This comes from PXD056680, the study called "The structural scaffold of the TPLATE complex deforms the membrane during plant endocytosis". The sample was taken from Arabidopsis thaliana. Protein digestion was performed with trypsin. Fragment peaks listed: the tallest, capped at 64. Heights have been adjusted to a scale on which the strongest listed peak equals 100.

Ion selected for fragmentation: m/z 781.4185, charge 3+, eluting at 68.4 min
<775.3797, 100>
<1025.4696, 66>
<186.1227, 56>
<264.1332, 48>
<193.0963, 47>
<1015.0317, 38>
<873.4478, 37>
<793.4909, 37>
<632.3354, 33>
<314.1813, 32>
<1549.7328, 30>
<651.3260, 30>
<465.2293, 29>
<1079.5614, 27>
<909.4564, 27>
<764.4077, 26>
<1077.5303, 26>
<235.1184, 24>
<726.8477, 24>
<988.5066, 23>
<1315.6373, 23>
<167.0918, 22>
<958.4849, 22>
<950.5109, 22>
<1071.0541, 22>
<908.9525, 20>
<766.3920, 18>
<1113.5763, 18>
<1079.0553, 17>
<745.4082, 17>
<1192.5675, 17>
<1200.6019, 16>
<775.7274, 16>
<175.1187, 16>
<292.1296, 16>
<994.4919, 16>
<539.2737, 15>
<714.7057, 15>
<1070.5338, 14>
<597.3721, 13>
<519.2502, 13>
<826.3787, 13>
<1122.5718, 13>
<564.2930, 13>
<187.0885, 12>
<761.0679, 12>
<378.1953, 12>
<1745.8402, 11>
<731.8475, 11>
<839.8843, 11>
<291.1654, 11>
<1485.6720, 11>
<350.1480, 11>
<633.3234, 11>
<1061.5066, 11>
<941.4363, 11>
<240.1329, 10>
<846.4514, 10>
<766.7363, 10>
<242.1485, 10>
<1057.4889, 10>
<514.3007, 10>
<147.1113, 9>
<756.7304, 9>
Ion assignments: 147.1113 y1; 291.1654 y3; 378.1953 y4; 465.2293 y5; 564.2930 y6; 651.3260 y7; 764.4077 y8; 950.5109 y10; 1113.5763 y11; 1200.6019 y12; 1315.6373 y13; 726.8477 y14(2+); 1549.7328 y15; 775.3797 y15(2+); 1745.8402 y17; 873.4478 y17(2+); 908.9525 y18(2+); 958.4849 y19(2+); 1015.0317 y20(2+); 1079.0553 y21(2+); 186.1227 b1; 314.1813 b2; 597.3721 b5; 793.4909 b7; 514.3007 b9(2+); 846.4514 b15(2+); 633.3234 y7-H2O; 1070.5338 y21-NH3(2+); 775.7274 precursor-NH3(3+); 235.1184 int(PH); 242.1485 int(QI); 909.4564 y18(2+) isotope; 1079.5614 y21(2+) isotope
Best hit: (cam)-KQIVAPVPHDSYSVLSVSSSGK, more likely than not, 65%; alternatively K(cam)QIVAPVPHDSYSVLSVSSSGK, less likely, 25%
The site of the modification is ambiguous.
Observed mass: 2341.234 Da